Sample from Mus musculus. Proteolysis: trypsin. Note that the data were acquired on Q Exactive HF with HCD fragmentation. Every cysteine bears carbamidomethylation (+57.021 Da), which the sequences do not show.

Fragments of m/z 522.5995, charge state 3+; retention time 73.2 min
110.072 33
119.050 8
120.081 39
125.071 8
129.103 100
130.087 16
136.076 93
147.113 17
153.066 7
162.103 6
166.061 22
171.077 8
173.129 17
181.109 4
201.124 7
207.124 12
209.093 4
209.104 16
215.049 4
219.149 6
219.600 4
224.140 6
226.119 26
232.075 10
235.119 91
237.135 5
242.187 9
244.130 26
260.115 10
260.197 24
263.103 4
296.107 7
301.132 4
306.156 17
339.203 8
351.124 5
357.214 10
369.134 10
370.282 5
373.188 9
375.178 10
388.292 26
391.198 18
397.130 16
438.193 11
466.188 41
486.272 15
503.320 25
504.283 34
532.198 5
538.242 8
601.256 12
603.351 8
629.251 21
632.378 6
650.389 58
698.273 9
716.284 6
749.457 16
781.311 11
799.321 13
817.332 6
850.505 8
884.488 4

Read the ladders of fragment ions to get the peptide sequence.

Since the precursor at m/z 522.5995 has charge 3+, its neutral mass is 1564.777 Da.

The y series is read from the C-terminus and starts from water plus a proton (19.018):
y1 147.113: +128.095 = K
y2 260.197: +113.084 = L/I
y3 388.292: +128.095 = K
y4 503.320: +115.028 = D
y5 650.389: +147.069 = F
y6 749.457: +99.068 = V
y7 850.505: +101.048 = T
Beyond the last y ion, up to the whole peptide (MH+): 715.28 = residues left unassigned

b ladder, read from the N-terminal end, beginning with a proton (1.007):
b2 235.119: +234.112 = a gap that may be A + Y, or F + S, or H + P (this step gives no order)
b3 306.156: +71.037 = A
b4 466.188: +160.032 = C(+57.02)
b5 629.251: +163.063 = Y
b6 716.284: +87.033 = S
b7 817.332: +101.048 = T

Combined: [234.112 Da]ACYSTVFDKLK. These steps give only the mass of each gap. I and L are not distinguished.

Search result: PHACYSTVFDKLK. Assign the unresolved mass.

- PH: calculated 234.112, observed 234.112
Peptide mass: 1564.771 Da (calculated).

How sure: 0.99
Peak annotations: y1-H2O at 129.103; imm. Y at 136.076; b2 at 235.119; y5 at 650.389; b4 at 466.188; imm. F at 120.081; int. FDKL at 504.283; imm. H at 110.072; y3 at 388.292; int. DK at 244.130; y4 at 503.320; y2 at 260.197; b5 at 629.251; int. FDK at 391.198; b3 at 306.156; y1 at 147.113; int. TV-CO at 173.129; int. HA at 209.104; y1-NH3 at 130.087; y6 at 749.457; b7-H2O at 799.321; a2 at 207.124; a5 at 601.256; a4 at 438.193; int. AC at 232.075; int. DKL at 357.214; int. HAC at 369.134; b6-H2O at 698.273; y2-H2O at 242.187; y7 at 850.505; int. TV at 201.124; b6 at 716.284; b7 at 817.332; y5-H2O at 632.378; int. HACY at 532.198; y3-H2O at 370.282; int. FD at 263.103; int. HA-CO at 181.109